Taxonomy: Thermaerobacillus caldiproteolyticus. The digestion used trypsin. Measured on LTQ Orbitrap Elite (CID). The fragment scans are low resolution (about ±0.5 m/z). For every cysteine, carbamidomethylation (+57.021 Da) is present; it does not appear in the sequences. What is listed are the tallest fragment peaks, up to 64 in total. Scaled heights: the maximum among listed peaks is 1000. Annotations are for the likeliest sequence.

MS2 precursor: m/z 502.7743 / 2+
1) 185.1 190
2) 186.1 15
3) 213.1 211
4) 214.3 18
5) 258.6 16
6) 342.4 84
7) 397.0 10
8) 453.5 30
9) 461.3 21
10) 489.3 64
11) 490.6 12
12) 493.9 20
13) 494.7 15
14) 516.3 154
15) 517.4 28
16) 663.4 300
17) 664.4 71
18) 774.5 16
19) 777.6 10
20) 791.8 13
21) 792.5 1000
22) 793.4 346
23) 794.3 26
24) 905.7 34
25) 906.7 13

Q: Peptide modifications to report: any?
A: Negative.

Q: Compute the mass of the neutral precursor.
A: Result 1003.534 Da; calc: (m/z − 1.00728) × 2.

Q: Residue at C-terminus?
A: Lysine, symbol K.

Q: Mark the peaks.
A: a2 185.1 | b2 213.1 | b3 342.4 | y8^2 453.5 | a4 461.3 | b4 489.3 | parent-18^2 493.9 | y5 516.3 | y5 M+1 517.4 | y6 663.4 | y6 M+1 664.4 | y7-18 774.5 | y7 792.5 | y7 M+1 793.4 | y8 905.7 | y8 M+1 906.7

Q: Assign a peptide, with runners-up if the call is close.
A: {"VIEFPNSAK": "99%"}